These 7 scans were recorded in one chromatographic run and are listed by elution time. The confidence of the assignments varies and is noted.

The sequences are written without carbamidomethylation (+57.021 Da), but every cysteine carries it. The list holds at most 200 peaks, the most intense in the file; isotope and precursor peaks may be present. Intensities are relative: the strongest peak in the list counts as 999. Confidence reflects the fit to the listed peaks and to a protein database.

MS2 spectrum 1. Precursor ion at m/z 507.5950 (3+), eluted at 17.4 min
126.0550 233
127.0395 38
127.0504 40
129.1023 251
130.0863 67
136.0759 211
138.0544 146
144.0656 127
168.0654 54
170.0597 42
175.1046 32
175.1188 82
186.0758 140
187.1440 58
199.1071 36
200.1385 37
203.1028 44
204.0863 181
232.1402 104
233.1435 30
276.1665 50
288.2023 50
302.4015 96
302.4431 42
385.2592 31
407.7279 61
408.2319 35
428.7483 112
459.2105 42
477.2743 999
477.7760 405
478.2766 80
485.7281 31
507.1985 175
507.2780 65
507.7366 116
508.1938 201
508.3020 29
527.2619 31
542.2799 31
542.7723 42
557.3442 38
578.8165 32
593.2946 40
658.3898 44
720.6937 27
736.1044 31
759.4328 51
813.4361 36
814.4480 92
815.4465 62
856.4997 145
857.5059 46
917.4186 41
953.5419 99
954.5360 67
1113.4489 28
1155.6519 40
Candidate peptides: unidentified

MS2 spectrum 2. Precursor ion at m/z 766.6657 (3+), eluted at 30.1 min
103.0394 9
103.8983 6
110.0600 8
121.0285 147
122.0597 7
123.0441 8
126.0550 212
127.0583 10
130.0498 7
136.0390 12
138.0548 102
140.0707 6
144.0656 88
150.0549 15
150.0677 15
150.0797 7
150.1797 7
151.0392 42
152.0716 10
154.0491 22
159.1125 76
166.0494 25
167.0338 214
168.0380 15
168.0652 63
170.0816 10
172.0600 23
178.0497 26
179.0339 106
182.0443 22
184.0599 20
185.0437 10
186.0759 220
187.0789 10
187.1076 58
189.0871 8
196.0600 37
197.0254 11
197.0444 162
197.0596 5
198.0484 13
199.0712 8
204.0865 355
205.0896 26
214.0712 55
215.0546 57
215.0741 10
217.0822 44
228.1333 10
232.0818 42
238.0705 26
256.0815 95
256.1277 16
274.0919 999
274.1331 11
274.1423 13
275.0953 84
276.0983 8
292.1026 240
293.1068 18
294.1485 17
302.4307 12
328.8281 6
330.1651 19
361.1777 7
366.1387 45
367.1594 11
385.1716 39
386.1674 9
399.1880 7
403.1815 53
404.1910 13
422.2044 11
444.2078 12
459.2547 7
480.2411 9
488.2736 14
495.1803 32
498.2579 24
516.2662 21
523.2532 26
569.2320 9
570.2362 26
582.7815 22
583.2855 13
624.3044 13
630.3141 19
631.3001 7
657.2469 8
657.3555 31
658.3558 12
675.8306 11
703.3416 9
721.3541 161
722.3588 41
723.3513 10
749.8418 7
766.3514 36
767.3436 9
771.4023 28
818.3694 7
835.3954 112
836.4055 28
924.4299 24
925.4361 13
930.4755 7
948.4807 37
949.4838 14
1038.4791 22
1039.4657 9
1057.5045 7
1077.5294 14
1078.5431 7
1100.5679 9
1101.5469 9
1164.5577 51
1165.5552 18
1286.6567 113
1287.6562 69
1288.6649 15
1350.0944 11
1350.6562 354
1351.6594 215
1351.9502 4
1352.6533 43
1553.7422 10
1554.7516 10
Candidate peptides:
1. SVSEINPTTQM(+15.99)K, carrying O-linked sugar of composition HexNAc1Hex1NeuAc2 (+947.323 Da) at an undetermined site - 90%
Peak assignments: 138.0548 oxonium HexNAc fragment | 144.0656 oxonium HexNAc fragment | 159.1125 a2 | 168.0652 oxonium HexNAc-2H2O | 186.0759 oxonium HexNAc-H2O | 187.0789 oxonium HexNAc-H2O isotope | 187.1076 b2 | 189.0871 int(SE-CO) | 199.0712 int(SE-H2O) | 204.0865 oxonium HexNAc | 205.0896 oxonium HexNAc isotope | 217.0822 int(SE) | 228.1333 int(IN) | 256.1277 b3-H2O | 274.0919 oxonium NeuAc-H2O | 274.1423 b3 | 275.0953 oxonium NeuAc-H2O isotope | 276.0983 oxonium NeuAc-H2O 2nd isotope | 292.1026 oxonium NeuAc | 293.1068 oxonium NeuAc isotope | 294.1485 y2 | 330.1651 int(SEI) | 366.1387 oxonium HexHexNAc | 385.1716 b4-H2O | 403.1815 b4 | 422.2044 y3 | 444.2078 int(SEIN) | 459.2547 y4-CH4SO | 488.2736 a5 | 498.2579 b5-H2O | 516.2662 b5 | 523.2532 y4 | 582.7815 y10^2+ | 583.2855 y10^2+ isotope | 624.3044 y5 | 630.3141 b6 | 657.3555 y6-CH4SO | 658.3558 y6-CH4SO isotope | 675.8306 Y0^2+ | 721.3541 y6 | 722.3588 y6 isotope | 771.4023 y7-CH4SO | 835.3954 y7 | 836.4055 y7 isotope | 948.4807 y8 | 949.4838 y8 isotope | 1077.5294 y9 | 1164.5577 y10 | 1165.5552 y10 isotope | 1350.6562 Y0 | 1351.6594 Y0 isotope | 1352.6533 Y0 2nd isotope | 1553.7422 Y1 | 1554.7516 Y1 isotope

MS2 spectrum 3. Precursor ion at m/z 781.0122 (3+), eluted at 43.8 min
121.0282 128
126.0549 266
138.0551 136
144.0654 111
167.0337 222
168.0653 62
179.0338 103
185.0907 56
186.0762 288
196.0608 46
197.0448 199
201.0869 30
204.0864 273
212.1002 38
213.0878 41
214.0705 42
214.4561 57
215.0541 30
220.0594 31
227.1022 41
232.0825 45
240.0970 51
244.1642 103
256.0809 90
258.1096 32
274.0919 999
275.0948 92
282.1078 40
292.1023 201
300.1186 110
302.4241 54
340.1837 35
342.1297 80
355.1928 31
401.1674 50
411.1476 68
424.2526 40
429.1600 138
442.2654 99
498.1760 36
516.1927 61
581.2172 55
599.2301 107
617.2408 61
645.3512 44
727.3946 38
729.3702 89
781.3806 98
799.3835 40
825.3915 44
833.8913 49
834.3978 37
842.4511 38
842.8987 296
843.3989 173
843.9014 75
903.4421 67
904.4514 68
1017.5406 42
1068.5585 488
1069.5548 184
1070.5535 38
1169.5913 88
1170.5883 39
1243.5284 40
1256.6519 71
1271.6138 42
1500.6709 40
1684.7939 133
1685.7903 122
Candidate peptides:
1. SPDESTPELSAEPTPK with O-linked sugar of composition HexNAc1Hex1NeuAc1 (+656.228 Da) (unlocalised) - 90%
Peak assignments: 138.0551 oxonium HexNAc fragment | 144.0654 oxonium HexNAc fragment | 168.0653 oxonium HexNAc-2H2O | 185.0907 b2 | 186.0762 oxonium HexNAc-H2O | 201.0869 int(AE) | 204.0864 oxonium HexNAc | 213.0878 int(PD) | 227.1022 int(PE) | 244.1642 y2 | 274.0919 oxonium NeuAc-H2O | 275.0948 oxonium NeuAc-H2O isotope | 282.1078 b3-H2O | 292.1023 oxonium NeuAc | 300.1186 b3 | 340.1837 int(PEL) | 342.1297 int(PDE) | 401.1674 a4 | 411.1476 b4-H2O | 424.2526 y4-H2O | 429.1600 b4 | 442.2654 y4 | 498.1760 b5-H2O | 516.1927 b5 | 599.2301 b6-H2O | 617.2408 b6 | 729.3702 y7 | 799.3835 y15^2+ | 842.4511 y8 | 842.8987 Y0^2+ | 843.3989 Y0^2+ isotope | 843.9014 Y0^2+ 2nd isotope | 1068.5585 y10 | 1069.5548 y10 isotope | 1070.5535 y10 2nd isotope | 1169.5913 y11 | 1170.5883 y11 isotope | 1243.5284 b12 | 1256.6519 y12 | 1684.7939 Y0 | 1685.7903 Y0 isotope

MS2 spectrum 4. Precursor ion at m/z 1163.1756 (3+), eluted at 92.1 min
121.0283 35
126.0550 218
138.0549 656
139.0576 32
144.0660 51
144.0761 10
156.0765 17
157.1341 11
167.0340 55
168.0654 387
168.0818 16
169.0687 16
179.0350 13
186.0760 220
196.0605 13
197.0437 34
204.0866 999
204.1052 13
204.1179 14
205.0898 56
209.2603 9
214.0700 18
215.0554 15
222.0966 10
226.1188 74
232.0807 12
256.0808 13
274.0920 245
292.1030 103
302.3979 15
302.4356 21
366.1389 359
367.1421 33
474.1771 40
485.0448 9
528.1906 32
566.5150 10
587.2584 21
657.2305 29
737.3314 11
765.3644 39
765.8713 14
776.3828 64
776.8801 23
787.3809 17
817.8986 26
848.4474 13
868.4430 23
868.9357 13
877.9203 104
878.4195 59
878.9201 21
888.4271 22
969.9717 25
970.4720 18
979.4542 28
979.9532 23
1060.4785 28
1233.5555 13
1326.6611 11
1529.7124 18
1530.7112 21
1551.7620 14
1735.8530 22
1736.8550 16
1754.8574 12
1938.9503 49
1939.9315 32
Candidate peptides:
1. ALPQPQN(+1751.62)VTSLLGCTH - 90%
Peak assignments: 138.0549 oxonium HexNAc fragment | 139.0576 oxonium HexNAc fragment isotope | 144.0660 oxonium HexNAc fragment | 156.0765 y1 | 157.1341 a2 | 168.0654 oxonium HexNAc-2H2O | 169.0687 oxonium HexNAc-2H2O isotope | 186.0760 oxonium HexNAc-H2O | 204.0866 oxonium HexNAc | 205.0898 oxonium HexNAc isotope | 226.1188 int(PQ) | 274.0920 oxonium NeuAc-H2O | 292.1030 oxonium NeuAc | 366.1389 oxonium HexHexNAc | 367.1421 oxonium HexHexNAc isotope | 474.1771 y4 | 528.1906 oxonium Hex2HexNAc | 587.2584 y5 | 657.2305 oxonium HexHexNAcNeuAc | 776.3828 y14^2+ | 776.8801 y14^2+ isotope | 787.3809 y7 | 868.4430 Y0^2+ | 888.4271 y8 | 969.9717 Y1^2+ | 970.4720 Y1^2+ isotope | 1326.6611 y12 | 1551.7620 y14 | 1735.8530 Y0 | 1736.8550 Y0 isotope | 1938.9503 Y1

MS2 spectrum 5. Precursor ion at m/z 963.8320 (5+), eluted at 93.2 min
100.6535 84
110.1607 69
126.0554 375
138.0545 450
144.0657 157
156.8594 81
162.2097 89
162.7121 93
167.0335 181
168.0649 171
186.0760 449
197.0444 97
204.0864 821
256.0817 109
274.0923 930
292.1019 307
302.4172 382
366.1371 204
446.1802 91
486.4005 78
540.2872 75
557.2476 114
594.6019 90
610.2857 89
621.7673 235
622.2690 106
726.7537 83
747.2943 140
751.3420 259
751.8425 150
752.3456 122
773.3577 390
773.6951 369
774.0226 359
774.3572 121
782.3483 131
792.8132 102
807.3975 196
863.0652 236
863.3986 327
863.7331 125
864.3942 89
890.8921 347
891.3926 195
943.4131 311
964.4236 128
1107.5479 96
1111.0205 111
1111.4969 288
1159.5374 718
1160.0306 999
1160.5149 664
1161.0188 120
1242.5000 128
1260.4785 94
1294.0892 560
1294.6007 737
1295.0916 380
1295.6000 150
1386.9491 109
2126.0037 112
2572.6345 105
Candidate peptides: no reliable match

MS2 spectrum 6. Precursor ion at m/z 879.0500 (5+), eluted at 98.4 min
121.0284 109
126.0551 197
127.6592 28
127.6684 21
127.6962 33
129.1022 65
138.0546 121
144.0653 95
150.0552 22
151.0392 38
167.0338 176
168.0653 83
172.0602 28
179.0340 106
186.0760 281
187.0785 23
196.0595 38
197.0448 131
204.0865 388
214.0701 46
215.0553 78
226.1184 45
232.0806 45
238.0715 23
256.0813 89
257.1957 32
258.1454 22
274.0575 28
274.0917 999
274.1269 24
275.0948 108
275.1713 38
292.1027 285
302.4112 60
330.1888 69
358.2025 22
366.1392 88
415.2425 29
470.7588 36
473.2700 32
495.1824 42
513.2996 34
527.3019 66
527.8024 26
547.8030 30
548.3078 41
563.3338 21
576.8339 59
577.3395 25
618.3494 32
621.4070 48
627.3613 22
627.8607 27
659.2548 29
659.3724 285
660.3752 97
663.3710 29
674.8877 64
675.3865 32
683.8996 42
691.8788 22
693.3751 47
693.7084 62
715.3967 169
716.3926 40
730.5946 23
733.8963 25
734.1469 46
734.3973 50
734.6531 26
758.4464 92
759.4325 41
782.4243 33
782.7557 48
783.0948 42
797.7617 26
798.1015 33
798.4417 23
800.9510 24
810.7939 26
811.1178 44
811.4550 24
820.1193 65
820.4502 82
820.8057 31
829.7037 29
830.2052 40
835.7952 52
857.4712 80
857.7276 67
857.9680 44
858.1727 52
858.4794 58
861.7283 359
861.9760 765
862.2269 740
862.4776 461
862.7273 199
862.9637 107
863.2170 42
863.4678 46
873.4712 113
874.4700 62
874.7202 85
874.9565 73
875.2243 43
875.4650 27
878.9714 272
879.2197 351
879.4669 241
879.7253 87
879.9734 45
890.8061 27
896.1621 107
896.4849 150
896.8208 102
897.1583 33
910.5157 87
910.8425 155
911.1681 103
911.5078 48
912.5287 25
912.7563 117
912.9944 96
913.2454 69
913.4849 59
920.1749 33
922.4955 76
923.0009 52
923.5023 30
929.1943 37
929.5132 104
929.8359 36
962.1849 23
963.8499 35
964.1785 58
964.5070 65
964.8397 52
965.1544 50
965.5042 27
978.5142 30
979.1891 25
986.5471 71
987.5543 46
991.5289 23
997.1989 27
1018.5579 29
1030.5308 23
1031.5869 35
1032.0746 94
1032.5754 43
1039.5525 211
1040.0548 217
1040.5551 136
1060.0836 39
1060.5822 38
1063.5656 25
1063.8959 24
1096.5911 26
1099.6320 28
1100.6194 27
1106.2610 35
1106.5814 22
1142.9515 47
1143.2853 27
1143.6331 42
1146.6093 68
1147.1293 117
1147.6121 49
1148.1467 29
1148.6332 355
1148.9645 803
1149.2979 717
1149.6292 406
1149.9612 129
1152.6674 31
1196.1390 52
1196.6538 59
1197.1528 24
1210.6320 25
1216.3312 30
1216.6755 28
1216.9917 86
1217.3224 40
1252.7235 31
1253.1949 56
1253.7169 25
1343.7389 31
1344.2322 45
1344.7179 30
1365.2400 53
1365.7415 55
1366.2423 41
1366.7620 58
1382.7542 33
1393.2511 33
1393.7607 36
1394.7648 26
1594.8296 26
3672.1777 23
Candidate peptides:
1. KKTDELPQLVTLPHPNLHGPEILDVPSTVQK, carrying O-linked sugar of composition HexNAc1Hex1NeuAc2 (+947.323 Da) at an undetermined site - 90%
Peak assignments: 129.1022 b2^2+ | 138.0546 oxonium HexNAc fragment | 144.0653 oxonium HexNAc fragment | 168.0653 oxonium HexNAc-2H2O | 186.0760 oxonium HexNAc-H2O | 187.0785 oxonium HexNAc-H2O isotope | 204.0865 oxonium HexNAc | 226.1184 int(PQ) | 257.1957 b2 | 274.0917 oxonium NeuAc-H2O | 275.0948 oxonium NeuAc-H2O isotope | 275.1713 y2 | 292.1027 oxonium NeuAc | 330.1888 y6^2+ | 366.1392 oxonium HexHexNAc | 470.7588 b8^2+ | 473.2700 b4 | 527.3019 b9^2+ | 527.8024 b9^2+ isotope | 576.8339 b10^2+ | 577.3395 b10^2+ isotope | 618.3494 b11-H2O^2+ | 659.3724 y6 | 660.3752 y6 isotope | 663.3710 y12^2+ | 674.8877 b12-H2O^2+ | 675.3865 b12-H2O^2+ isotope | 683.8996 b12^2+ | 693.3751 y19^3+ | 693.7084 y19^3+ isotope | 715.3967 b6 | 758.4464 y7 | 782.4243 b21^3+ | 782.7557 b21^3+ isotope | 783.0948 b21^3+ 2nd isotope | 820.1193 b22^3+ | 820.4502 b22^3+ isotope | 861.7283 Y0^4+ | 861.9760 Y0^4+ isotope | 862.2269 Y0^4+ 2nd isotope | 862.4776 Y0^4+ 3rd isotope | 873.4712 y8 | 874.4700 y8 isotope | 896.1621 b24^3+ | 910.5157 y25^3+ | 910.8425 y25^3+ isotope | 913.4849 y17-H2O^2+ | 922.4955 y17^2+ | 923.0009 y17^2+ isotope | 923.5023 y17^2+ 2nd isotope | 929.1943 b25^3+ | 986.5471 y9 | 987.5543 y9 isotope | 1031.5869 b18^2+ | 1039.5525 y19^2+ | 1040.0548 y19^2+ isotope | 1040.5551 y19^2+ 2nd isotope | 1060.0836 b19^2+ | 1060.5822 b19^2+ isotope | 1146.6093 y21^2+ | 1148.6332 Y0^3+ | 1148.9645 Y0^3+ isotope | 1149.2979 Y0^3+ 2nd isotope | 1149.6292 Y0^3+ 3rd isotope | 1152.6674 b10 | 1196.1390 y22^2+ | 1216.3312 Y1^3+ | 1216.6755 Y1^3+ isotope | 1343.7389 b24^2+ | 1344.2322 b24^2+ isotope | 1365.2400 y25^2+ | 1365.7415 y25^2+ isotope | 1366.2423 y25^2+ 2nd isotope | 1382.7542 y13 | 1393.2511 b25^2+ | 1393.7607 b25^2+ isotope

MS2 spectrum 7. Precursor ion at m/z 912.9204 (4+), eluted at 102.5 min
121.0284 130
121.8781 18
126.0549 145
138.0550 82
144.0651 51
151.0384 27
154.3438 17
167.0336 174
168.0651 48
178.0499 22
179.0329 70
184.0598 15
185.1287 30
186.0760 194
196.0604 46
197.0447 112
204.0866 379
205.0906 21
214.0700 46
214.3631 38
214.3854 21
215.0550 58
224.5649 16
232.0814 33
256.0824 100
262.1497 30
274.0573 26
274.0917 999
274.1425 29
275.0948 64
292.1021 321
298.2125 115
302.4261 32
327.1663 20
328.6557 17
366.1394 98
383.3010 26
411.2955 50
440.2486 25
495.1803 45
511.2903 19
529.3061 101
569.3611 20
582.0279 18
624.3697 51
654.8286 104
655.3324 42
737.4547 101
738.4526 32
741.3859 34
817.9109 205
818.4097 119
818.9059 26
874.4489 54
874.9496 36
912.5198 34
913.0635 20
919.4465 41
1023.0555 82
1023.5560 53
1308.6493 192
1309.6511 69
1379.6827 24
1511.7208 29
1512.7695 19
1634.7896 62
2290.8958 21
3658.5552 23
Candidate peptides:
1. LAILPASAPPATSNPDPAVSR with O-linked sugar of composition HexNAc2Hex2NeuAc3 (+1603.551 Da); the site is not settled - 90%
Peak assignments: 138.0550 oxonium HexNAc fragment | 144.0651 oxonium HexNAc fragment | 168.0651 oxonium HexNAc-2H2O | 185.1287 b2 | 186.0760 oxonium HexNAc-H2O | 204.0866 oxonium HexNAc | 205.0906 oxonium HexNAc isotope | 262.1497 y2 | 274.0917 oxonium NeuAc-H2O | 275.0948 oxonium NeuAc-H2O isotope | 292.1021 oxonium NeuAc | 298.2125 b3 | 327.1663 int(PASA) | 366.1394 oxonium HexHexNAc | 383.3010 a4 | 411.2955 b4 | 511.2903 y5-H2O | 529.3061 y5 | 654.8286 y13^2+ | 655.3324 y13^2+ isotope | 737.4547 b8 | 738.4526 b8 isotope | 741.3859 y7 | 817.9109 y17^2+ | 818.4097 y17^2+ isotope | 818.9059 y17^2+ 2nd isotope | 874.4489 y18^2+ | 874.9496 y18^2+ isotope | 1023.0555 Y0^2+ | 1023.5560 Y0^2+ isotope | 1308.6493 y13 | 1309.6511 y13 isotope | 1379.6827 y14 | 1634.7896 y17

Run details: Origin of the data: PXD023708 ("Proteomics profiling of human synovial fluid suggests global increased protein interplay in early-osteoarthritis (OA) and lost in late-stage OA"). The sample was taken from Homo sapiens. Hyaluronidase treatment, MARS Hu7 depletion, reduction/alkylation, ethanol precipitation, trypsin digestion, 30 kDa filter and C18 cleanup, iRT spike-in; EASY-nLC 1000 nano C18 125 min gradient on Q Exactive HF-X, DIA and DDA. Experimental condition: material: synovial fluid; clinical group: knee osteoarthritis. Proteins were cut into peptides with trypsin. Fragment spectra were generated by HCD and measured on Q Exactive HF-X.